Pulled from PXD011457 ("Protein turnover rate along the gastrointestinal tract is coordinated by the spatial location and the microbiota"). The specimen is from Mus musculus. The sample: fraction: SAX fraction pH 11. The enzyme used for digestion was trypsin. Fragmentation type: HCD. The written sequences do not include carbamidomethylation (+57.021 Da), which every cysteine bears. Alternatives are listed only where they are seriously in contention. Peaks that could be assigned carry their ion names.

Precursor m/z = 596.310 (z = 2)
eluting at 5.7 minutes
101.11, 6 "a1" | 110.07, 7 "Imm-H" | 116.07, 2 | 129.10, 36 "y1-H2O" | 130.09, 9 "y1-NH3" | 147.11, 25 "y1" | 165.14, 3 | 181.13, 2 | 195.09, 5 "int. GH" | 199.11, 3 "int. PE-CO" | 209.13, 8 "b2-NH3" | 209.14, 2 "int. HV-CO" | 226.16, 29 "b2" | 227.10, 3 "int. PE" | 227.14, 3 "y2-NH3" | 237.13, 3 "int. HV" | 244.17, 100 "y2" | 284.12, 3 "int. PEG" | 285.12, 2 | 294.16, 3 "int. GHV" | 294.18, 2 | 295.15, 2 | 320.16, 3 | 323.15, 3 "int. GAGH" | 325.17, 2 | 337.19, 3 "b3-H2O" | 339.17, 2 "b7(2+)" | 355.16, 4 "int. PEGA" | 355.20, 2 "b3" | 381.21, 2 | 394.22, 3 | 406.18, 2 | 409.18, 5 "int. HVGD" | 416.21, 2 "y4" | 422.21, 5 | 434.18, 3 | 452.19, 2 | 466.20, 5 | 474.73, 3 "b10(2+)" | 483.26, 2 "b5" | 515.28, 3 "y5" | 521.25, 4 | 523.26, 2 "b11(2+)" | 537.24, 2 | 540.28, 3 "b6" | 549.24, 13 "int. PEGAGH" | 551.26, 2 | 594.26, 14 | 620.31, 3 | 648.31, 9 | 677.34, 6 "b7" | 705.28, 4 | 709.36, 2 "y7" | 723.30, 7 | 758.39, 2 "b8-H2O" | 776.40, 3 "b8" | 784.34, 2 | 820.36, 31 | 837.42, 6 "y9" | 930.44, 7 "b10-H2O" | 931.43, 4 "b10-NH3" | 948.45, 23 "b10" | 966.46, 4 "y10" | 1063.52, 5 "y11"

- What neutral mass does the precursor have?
  Subtract 1.00728 from the m/z and multiply the result by 2: 1190.605 Da.

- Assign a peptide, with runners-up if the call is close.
  1. KPEGAGHVGDPK: near certain

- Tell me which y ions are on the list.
  y1, y2, y4, y5, y7, y9, y10 and y11.

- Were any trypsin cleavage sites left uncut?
  Zero missed sites.